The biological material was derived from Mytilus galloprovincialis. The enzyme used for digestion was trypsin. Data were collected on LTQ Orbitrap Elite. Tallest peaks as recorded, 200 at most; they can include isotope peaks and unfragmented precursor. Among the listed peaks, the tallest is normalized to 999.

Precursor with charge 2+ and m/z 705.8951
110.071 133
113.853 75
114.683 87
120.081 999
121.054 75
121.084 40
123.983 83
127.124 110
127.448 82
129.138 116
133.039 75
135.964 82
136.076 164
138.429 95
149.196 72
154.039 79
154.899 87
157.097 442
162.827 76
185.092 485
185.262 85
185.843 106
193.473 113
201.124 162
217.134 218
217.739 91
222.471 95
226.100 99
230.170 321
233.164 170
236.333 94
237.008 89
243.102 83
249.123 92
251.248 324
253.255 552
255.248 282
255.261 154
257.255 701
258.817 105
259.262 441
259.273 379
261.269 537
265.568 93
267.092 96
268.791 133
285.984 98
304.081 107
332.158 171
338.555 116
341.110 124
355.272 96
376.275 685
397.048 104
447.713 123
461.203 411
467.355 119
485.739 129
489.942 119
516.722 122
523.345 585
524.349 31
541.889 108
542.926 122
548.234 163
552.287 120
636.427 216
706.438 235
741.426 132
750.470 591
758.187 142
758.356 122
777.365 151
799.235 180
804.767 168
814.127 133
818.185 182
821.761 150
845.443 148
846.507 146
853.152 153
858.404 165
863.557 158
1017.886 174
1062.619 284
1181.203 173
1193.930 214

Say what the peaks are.
y1 376.28
y2 523.35
y3 636.43
y4 750.47
y5 863.56
b2 185.09
b3 332.16
b5 548.23
a2 157.10
int. PFTD 461.20
imm. F 120.08
whole tag 230.17
reporter 127.12
reporter 129.14
imm. F iso1 121.08
y2 iso1 524.35

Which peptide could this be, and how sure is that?
SPFTDINLFK(tmt) (very high)

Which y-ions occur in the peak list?
y1, y2, y3, y4 and y5.

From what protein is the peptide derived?
PID domain-containing protein (MGAL_10B049982, A0A8B6G9Q0), residues 38 to 47.